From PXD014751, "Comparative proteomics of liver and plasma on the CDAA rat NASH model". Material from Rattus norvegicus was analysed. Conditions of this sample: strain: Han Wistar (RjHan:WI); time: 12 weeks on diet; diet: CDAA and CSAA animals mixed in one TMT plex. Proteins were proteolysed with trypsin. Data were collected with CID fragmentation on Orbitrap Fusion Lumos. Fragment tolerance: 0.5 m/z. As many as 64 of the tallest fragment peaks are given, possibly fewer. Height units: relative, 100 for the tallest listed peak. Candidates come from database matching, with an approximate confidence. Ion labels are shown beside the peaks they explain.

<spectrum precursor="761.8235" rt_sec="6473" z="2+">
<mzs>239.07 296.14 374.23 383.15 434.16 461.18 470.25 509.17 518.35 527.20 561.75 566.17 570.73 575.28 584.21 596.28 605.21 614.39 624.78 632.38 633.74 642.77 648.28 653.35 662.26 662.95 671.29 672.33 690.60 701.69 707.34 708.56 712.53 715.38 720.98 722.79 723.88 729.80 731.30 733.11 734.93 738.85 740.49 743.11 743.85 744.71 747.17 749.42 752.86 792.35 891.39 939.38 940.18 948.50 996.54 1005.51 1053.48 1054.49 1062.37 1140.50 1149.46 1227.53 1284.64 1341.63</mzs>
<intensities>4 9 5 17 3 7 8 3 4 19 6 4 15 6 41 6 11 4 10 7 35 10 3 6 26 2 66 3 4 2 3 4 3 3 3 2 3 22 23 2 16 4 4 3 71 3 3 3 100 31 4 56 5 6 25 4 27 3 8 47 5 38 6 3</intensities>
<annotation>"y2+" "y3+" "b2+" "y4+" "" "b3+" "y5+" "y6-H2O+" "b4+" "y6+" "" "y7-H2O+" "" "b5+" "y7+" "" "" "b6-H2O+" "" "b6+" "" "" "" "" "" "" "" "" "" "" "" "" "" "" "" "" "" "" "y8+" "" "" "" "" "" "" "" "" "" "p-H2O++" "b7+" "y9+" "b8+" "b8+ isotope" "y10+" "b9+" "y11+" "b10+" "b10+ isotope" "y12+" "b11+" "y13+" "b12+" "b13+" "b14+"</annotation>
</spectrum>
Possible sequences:
1. [TMT6plex]-GSSGGGC[Carbamidomethyl]FGGSSGGY (confidence 0.99)
PTMs: a TMT 6/10/11-plex tag on the N-terminus and carbamidomethylation on C7
Formula: C59[13C]4H92N17[15N]O24S
Calculated monoisotopic mass: 1521.6357 Da
Error: -2.1 ppm
Share of listed intensity explained: 59%
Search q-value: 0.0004
Taxon: Homo sapiens
Precursor neutral mass: 1521.632 Da
Peptide ends: one end was not made by the enzyme
Order not fixed by the main ion series: G1-S2